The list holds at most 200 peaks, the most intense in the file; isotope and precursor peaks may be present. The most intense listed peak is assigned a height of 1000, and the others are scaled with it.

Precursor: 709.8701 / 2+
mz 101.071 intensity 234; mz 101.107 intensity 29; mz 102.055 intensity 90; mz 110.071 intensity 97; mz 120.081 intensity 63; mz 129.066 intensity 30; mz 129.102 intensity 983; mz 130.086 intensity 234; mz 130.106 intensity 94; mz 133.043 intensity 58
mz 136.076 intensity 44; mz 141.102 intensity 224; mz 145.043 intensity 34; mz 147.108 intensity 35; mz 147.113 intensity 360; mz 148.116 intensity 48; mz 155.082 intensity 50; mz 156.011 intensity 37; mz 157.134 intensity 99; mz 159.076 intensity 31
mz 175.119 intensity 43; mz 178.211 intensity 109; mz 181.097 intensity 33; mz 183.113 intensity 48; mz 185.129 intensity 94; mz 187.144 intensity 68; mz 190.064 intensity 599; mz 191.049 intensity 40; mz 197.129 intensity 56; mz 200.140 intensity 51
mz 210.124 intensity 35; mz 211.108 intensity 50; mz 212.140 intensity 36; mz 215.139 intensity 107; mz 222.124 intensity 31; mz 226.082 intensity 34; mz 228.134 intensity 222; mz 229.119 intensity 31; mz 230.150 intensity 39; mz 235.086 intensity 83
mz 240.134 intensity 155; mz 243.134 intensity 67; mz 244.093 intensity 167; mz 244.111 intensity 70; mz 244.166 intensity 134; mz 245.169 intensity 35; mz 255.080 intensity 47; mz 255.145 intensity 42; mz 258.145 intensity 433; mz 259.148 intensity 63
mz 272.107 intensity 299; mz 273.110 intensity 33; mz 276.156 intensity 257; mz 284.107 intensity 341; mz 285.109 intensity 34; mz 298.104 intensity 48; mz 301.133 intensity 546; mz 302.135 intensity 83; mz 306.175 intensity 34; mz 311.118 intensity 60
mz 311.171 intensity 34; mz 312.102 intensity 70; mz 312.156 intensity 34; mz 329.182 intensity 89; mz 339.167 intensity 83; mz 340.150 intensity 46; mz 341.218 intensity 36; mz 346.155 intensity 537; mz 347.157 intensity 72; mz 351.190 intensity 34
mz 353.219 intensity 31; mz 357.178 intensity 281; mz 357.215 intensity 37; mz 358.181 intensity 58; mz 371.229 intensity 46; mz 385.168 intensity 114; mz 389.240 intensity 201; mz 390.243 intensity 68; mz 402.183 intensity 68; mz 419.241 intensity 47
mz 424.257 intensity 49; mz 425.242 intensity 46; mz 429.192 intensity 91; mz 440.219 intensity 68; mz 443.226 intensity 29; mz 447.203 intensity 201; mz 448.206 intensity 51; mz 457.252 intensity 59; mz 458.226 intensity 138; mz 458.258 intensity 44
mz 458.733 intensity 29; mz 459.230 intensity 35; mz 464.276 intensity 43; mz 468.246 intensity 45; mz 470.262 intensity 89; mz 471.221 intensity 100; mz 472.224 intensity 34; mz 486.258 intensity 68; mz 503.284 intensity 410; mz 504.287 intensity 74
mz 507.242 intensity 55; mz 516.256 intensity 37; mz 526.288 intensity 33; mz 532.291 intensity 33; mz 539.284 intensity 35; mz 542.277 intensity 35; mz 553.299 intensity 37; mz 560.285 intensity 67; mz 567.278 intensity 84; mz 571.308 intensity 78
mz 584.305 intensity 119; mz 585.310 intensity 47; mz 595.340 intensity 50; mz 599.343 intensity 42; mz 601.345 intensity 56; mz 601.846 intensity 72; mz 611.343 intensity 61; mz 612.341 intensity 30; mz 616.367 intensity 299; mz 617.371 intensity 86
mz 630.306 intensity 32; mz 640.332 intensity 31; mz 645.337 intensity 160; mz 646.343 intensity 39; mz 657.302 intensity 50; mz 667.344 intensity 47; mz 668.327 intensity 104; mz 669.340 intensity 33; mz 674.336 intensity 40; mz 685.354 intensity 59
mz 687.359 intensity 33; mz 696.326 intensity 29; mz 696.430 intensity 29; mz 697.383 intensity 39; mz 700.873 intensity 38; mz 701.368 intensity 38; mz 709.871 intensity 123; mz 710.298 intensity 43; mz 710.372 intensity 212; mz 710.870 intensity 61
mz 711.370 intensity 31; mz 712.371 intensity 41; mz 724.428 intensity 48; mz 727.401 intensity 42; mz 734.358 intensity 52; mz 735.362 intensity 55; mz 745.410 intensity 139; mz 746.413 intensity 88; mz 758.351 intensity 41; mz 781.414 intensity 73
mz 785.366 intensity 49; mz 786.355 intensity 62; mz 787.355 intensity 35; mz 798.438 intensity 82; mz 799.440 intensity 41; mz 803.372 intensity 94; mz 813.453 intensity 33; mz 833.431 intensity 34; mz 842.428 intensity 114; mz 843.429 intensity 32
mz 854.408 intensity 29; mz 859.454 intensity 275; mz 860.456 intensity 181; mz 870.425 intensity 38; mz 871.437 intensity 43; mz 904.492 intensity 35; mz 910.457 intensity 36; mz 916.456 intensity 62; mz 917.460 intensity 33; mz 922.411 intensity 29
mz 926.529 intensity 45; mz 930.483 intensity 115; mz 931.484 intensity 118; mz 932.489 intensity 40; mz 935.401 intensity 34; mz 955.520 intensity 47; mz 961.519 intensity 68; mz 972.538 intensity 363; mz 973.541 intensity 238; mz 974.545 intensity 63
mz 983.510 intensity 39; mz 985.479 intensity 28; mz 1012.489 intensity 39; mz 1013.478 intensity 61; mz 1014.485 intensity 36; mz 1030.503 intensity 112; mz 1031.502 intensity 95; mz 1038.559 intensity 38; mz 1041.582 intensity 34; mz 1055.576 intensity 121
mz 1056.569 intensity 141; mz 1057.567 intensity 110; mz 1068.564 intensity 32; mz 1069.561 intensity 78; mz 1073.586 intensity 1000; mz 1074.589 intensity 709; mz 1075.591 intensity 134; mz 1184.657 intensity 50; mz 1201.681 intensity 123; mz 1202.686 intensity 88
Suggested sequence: none found
Precursor neutral mass: 1417.726 Da

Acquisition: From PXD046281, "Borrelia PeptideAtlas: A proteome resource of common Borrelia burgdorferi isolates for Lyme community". Sample source (organism): Borreliella burgdorferi. Recorded for this sample: run type: fraction series; strain: B31-5A4; extract: total proteome, high pH reversed-phase fractionation; fraction: fraction 12.